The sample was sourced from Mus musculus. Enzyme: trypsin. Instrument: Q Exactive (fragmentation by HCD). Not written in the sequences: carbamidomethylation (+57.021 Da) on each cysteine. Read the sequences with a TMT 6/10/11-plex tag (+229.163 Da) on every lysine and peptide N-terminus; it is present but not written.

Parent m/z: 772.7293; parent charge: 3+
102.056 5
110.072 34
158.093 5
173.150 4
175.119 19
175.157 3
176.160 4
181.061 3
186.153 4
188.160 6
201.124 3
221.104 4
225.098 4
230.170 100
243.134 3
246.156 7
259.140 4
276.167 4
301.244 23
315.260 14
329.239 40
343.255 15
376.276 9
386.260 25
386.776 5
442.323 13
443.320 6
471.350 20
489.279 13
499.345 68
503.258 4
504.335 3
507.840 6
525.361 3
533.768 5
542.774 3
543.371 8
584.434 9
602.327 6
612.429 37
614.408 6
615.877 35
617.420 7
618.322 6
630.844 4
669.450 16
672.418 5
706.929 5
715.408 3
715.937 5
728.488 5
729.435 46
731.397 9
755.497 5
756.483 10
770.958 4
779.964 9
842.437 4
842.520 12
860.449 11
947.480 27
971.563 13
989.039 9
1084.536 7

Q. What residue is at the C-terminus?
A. The residue is arginine (R).

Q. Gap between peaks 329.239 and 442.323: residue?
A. The gap equals 113.084 and corresponds to leucine or isoleucine (L/I), which has a residue mass of 113.084.

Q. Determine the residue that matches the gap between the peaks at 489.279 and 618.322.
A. The gap comes to 129.043. The residue that fits is glutamate (E), residue mass 129.043.

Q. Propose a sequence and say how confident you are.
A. VLTADLENM[Oxidation]HSELENVTR
Estimated confidence: 0.99
Other candidates: nothing close

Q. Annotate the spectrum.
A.
- imm(E), 102.056
- imm(H), 110.072
- y_1-NH3, 158.093
- y_1, 175.119
- intact tag, 230.170
- y_2-NH3, 259.140
- y_2, 276.167
- a_1, 301.244
- b_1, 329.239
- b_2, 442.323
- y_4, 489.279
- b_3-H2O, 525.361
- y_9-H2O^2, 533.768
- y_9^2, 542.774
- b_3, 543.371
- b_4, 614.408
- y_5, 618.322
- b_5, 729.435
- y_7-H2O, 842.437
- b_6, 842.520
- y_7, 860.449
- y_8, 947.480
- b_7, 971.563
- y_9, 1084.536

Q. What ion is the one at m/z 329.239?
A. The peak at m/z 329.239 comes from b_1, that is, the first residue (V), charge 1+.